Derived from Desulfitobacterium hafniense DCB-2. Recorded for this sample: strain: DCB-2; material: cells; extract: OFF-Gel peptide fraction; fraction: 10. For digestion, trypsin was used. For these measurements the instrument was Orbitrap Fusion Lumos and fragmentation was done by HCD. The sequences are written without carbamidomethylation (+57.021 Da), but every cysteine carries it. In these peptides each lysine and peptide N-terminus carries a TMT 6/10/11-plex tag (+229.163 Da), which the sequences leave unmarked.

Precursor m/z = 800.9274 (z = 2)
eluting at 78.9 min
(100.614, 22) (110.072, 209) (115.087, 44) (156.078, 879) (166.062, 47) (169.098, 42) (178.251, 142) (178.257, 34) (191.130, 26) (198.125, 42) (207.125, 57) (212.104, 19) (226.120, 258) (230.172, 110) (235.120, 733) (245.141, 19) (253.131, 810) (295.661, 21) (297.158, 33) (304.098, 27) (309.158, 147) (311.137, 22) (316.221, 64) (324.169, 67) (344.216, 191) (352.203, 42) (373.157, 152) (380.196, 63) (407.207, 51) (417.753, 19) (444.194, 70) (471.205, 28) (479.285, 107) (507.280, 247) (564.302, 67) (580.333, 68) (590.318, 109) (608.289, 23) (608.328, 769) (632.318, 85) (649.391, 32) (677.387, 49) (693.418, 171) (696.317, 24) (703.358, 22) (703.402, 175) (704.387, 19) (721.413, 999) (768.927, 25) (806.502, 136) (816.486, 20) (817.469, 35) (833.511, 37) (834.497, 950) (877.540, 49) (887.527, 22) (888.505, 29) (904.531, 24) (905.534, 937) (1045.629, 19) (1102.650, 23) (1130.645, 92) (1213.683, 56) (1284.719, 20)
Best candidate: NYTIIAPQM[+15.9949]APH
Est. probability: 99%
Mods: oxidation on M9; Formula: C69[13C]4H114N17[15N]O20S; Backbone bonds with an ion: 10 of 11; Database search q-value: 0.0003; Source protein: CoA-substrate-specific enzyme activase (Dhaf_2933, B8FYN3); Position in protein: 1011-1022; Measured neutral mass: 1599.840 Da; Order taken from the database: P7-Q8
Explained peaks: 156.08 = y1 | 253.13 = y2 | 324.17 = y3 | 471.21 = y4 | 696.32 = y6 | 344.22 = b1 | 507.28 = b2 | 608.33 = b3 | 721.41 = b4 | 834.50 = b5 | 905.53 = b6 | 1130.65 = b8 | 235.12 = y2-H2O | 407.21 = y4-CH4SO | 632.32 = y6-CH4SO | 703.36 = y7-CH4SO | 590.32 = b3-H2O | 703.40 = b4-H2O | 704.39 = b4-NH3 | 816.49 = b5-H2O | 817.47 = b5-NH3 | 887.53 = b6-H2O | 888.51 = b6-NH3 | 1213.68 = b9-CH4SO | 1284.72 = b10-CH4SO | 316.22 = a1 | 479.29 = a2 | 580.33 = a3 | 693.42 = a4 | 806.50 = a5 | 877.54 = a6 | 1102.65 = a8 | 768.93 = prec-CH4SO 2+ | 169.10 = AP internal | 198.13 = PQ-CO internal | 226.12 = PQ internal | 297.16 = APQ internal | 373.16 = PQM[+15.9949] internal | 444.19 = APQM[+15.9949] internal | 110.07 = immonium H | 230.17 = cleaved tag